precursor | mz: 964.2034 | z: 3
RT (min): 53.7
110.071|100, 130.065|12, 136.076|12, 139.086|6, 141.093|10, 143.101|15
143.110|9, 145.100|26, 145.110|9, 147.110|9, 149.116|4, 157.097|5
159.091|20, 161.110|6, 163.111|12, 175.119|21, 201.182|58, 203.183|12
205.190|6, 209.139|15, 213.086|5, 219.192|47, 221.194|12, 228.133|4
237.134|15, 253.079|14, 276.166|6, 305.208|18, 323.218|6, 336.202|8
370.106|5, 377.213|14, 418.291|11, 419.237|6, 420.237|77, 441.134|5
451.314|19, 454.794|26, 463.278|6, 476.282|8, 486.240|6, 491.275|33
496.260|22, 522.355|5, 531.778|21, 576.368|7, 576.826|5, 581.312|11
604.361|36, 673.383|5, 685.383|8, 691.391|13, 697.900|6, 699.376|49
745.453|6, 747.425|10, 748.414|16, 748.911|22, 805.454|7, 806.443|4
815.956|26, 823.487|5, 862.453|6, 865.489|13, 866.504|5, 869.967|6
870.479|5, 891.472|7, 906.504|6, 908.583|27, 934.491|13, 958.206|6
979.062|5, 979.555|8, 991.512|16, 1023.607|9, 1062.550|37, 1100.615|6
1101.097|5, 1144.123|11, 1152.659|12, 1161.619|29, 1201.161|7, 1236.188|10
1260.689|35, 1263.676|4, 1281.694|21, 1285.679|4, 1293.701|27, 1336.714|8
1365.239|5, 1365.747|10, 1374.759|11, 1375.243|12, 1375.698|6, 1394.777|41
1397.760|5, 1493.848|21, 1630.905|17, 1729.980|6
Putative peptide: (itraq8)-DALSGWGAVVHVIEEDK(itraq8)VTTR (confidence 0.99)
Molecular formula: C114[13C]14H208N34[15N]2O39
Calculated mass: 2889.5810 Da
Bonds covered: 20 of 20
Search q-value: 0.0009
From protein: Proteasome subunit beta (C7M84_010250, A0A3R7NZW3)
Residues the ladder does not order: none
Peak labels: 110.071 H immonium, 420.237 b1, 699.376 b11^2, 1394.777 y9, 1062.550 b8, 604.361 b3, 1260.689 b10, 491.275 b2, 1161.619 b9, 908.583 y5, 454.794 y5^2, 815.956 y11^2, 748.911 b12^2, 1493.848 y10, 1281.694 y8, 175.119 y1, 159.091 W immonium, 1630.905 y11, 748.414 b5, 991.512 b7, 237.134 internal VH, 209.139 internal VH-CO, 377.213 y3, 691.391 b4, 865.489 y12^2, 934.491 b6, 1152.659 y7, 1144.123 y18^2, 1236.188 y20^2, 747.425 y10^2, 1023.607 y6, 336.202 internal VVH, 476.282 y4, 576.368 a3, 805.454 b13^2, 276.166 y2, 463.278 a2, 906.504 y13-NH3^2, 1100.615 y17^2, 1729.980 y12, 869.967 b14^2, 697.900 y9^2, 958.206 prec-H2O^3, 979.062 y15^2, 673.383 b4-H2O, 1397.760 b11, 576.826 y7^2, 228.133 internal GAV, 1263.676 y8-H2O

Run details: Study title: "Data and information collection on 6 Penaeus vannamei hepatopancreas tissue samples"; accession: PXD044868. Taxon: Penaeus vannamei. Conditions of this sample: material: hepatopancreas; treatment: white spot syndrome virus infection; time: 12 h post infection. Cleaved with trypsin. The instrument in this experiment was Q Exactive HF.